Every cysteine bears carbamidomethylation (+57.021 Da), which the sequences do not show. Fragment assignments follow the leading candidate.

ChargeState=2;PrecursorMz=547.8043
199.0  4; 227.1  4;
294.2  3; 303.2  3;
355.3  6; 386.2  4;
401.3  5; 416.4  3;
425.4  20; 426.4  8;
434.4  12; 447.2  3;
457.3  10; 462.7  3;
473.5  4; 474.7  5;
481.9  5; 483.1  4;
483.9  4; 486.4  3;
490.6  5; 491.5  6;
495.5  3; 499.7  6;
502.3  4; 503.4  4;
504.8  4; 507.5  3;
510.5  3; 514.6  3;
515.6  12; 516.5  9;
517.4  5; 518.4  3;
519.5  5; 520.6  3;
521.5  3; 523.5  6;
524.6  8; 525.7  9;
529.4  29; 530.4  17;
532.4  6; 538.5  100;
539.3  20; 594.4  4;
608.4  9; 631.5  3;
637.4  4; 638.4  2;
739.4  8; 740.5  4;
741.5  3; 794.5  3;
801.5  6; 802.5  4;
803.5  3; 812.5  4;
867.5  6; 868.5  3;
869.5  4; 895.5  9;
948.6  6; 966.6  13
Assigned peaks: precursor-H2O^2 538.5, y4 530.4, y8 966.6, y7 895.5, b7 801.5, b7 13C 802.5, y5 631.5, y6 794.5, y2 294.2, b4-NH3 447.2
Leading candidate: KATYTVHFK
Certainty: 99%
Modifications: none; Formula: C52H79N13O13; Theoretical neutral mass: 1093.5920 Da; Mass error: +1.8 ppm; Cleavages seen: 6 of 8; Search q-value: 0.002; Protein: 65 kDa membrane protein (NWMN_1872, A6QIG2); Species: Staphylococcus aureus; Precursor neutral mass: 1093.594 Da; Order taken from the database: V6-H7, F8-K9

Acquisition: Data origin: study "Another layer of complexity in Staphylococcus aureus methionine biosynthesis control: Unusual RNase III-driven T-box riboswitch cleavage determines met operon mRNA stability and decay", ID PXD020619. The sample was taken from Staphylococcus aureus subsp. aureus str. Newman. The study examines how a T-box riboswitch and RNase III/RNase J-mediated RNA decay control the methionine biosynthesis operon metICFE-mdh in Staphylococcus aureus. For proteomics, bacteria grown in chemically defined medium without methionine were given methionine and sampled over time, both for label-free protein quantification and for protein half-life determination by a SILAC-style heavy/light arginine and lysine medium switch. Proteins were subjected to digestion with trypsin. Fragmentation method: CID. Fragment m/z values are accurate only to about 0.5.